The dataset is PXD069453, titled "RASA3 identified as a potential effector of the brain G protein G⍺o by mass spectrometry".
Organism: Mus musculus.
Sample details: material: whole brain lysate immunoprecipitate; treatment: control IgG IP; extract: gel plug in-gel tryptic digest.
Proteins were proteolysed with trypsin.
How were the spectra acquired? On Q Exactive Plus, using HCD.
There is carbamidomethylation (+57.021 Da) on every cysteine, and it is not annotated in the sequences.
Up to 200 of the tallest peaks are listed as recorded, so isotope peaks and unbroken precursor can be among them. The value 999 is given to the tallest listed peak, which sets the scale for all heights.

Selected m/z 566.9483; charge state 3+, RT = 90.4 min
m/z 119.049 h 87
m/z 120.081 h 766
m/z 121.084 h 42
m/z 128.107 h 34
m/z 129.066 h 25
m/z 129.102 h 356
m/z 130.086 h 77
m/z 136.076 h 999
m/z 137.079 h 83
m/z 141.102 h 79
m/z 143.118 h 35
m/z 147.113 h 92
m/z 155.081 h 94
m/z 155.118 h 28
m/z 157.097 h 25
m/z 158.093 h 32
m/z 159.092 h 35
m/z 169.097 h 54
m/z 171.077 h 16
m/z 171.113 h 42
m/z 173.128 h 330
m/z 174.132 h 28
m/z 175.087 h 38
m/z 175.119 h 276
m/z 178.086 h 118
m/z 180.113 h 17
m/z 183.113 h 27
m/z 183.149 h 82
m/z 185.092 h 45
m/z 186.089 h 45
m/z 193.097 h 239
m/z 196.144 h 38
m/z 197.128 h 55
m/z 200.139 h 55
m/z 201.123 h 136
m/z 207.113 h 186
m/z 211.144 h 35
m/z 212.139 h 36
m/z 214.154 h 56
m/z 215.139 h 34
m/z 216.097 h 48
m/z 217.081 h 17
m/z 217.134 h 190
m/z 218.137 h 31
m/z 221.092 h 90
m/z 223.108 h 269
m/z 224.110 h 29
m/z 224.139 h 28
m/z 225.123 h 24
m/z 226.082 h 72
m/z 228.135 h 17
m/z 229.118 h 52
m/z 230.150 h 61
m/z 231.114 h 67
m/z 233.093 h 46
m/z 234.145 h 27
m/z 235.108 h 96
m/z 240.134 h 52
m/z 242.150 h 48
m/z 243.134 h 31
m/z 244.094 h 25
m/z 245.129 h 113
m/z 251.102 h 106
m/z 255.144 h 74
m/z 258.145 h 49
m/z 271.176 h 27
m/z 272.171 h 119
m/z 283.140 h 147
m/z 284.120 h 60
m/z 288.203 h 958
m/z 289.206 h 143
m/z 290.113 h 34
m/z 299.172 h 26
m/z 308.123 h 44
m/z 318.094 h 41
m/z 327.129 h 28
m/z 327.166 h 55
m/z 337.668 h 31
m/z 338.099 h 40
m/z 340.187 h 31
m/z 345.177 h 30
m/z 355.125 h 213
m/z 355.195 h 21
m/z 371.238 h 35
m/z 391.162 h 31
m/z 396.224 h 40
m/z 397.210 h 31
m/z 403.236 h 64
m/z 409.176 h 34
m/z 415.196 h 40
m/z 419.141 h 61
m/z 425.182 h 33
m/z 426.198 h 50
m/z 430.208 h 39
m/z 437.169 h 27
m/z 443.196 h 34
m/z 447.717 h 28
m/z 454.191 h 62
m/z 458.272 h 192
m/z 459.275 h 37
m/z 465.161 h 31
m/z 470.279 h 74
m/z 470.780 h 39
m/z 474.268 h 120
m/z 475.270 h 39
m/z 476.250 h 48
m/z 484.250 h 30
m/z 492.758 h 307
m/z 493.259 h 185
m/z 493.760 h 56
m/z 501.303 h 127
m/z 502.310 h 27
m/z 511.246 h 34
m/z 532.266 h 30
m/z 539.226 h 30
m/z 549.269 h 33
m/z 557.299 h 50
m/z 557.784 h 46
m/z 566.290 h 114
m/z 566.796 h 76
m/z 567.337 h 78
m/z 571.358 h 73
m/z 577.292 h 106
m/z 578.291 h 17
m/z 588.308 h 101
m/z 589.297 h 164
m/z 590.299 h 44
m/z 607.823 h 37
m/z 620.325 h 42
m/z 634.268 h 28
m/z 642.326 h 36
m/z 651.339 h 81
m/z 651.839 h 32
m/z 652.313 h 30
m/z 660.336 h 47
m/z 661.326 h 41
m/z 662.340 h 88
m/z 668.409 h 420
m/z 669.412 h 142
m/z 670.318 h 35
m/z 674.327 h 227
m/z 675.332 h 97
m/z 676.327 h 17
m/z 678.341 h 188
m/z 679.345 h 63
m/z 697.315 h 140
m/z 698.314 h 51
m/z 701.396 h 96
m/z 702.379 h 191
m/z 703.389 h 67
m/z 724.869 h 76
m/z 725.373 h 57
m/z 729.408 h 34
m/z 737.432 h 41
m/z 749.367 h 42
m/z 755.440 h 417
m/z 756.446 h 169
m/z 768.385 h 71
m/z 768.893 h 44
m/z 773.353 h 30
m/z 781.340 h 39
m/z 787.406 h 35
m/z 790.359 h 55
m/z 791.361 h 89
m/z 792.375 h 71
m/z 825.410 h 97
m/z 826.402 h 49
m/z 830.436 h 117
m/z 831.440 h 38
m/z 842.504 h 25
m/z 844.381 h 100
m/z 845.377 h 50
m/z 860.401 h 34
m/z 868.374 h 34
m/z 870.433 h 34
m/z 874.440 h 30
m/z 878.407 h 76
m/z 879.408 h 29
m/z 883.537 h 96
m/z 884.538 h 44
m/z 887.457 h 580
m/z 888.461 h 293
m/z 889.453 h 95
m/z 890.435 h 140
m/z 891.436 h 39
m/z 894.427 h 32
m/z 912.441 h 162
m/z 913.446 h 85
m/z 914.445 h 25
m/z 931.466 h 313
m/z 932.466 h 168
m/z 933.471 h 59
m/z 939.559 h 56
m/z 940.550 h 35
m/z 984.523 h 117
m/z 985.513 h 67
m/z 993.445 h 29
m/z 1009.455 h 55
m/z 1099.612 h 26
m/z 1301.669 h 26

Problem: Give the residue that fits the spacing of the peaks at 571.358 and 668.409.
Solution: The gap amounts to 97.051; the matching residue is proline (P) at residue mass 97.053.

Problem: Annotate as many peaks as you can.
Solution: 120.08 (imm(F)) | 121.08 (imm(F) 13C) | 136.08 (imm(Y)) | 137.08 (imm(Y) 13C) | 158.09 (y1-NH3) | 175.12 (y1) | 223.11 (a2) | 224.11 (a2 13C) | 233.09 (b2-H2O) | 251.10 (b2) | 255.14 (y2-NH3) | 272.17 (y2) | 318.09 (int SDD) | 327.17 (int DTK-H2O) | 345.18 (int DTK) | 371.24 (y3) | 419.14 (int SDDT) | 437.17 (int SFSD) | 458.27 (y4) | 459.28 (y4 13C) | 465.16 (int FSDD) | 571.36 (y5) | 607.82 (y11++) | 651.34 (y12++) | 651.84 (y12++ 13C) | 668.41 (y6) | 669.41 (y6 13C) | 724.87 (y13++) | 725.37 (y13++ 13C) | 737.43 (y7-H2O) | 755.44 (y7) | 756.45 (y7 13C) | 768.39 (y14++) | 768.89 (y14++ 13C) | 883.54 (y8) | 884.54 (y8 13C) | 1099.61 (y10) | 1301.67 (y12)

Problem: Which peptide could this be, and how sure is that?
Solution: YSFSDDTKSPLSVPR
Probability: 0.99
Lower-ranked matches: nothing close

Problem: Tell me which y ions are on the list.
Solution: y1, y2, y3, y4, y5, y6, y7, y8, y10, y11, y12, y13 and y14.

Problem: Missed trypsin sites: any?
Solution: 1, namely after K8.